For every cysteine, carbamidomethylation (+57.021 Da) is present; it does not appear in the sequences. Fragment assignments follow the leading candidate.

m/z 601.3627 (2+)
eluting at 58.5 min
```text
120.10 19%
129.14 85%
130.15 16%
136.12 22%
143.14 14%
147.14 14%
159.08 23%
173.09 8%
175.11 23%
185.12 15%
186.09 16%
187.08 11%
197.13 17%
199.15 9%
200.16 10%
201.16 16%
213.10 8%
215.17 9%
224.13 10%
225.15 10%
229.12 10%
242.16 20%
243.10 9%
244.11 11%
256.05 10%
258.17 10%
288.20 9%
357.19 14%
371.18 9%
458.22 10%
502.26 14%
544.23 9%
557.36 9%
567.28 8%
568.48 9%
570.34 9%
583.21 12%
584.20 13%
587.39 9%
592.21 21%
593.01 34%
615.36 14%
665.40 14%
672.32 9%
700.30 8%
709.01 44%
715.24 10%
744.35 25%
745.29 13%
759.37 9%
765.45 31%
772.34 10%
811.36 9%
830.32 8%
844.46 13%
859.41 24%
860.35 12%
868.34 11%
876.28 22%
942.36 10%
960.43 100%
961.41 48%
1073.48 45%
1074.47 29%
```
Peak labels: 175.11: y1; 288.20: y2; 502.26: y4; 615.36: y5; 744.35: y6; 859.41: y7; 960.43: y8; 1073.48: y9; 242.16: b2; 458.22: b4; 700.30: b6; 224.13: b2-H2O; 225.15: b2-NH3; 672.32: a6; 592.21: precursor-H2O++; 745.29: y6 iso1; 860.35: y7 iso1; 961.41: y8 iso1; 1074.47: y9 iso1
Putative IDs:
1) KLTDELTLIR, probability 99%
Modified residues: none | Precursor error: +2.5 ppm | Matched intensity: 39% | Cleavages seen: 8 of 9 | Protein match: Uncharacterized protein (A0A913WWE5) | Position in protein: 115-124 | Species: Exaiptasia diaphana | Order not shown by the fragments: T7-L8

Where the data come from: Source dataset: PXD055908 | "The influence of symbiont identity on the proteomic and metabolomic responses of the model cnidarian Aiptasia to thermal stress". organism=Exaiptasia diaphana. Sample conditions: material: host tissue fraction (symbionts removed). The digest was prepared with trypsin. Acquisition: HCD on Orbitrap Fusion Lumos. The fragment scans are low resolution (about ±0.5 m/z).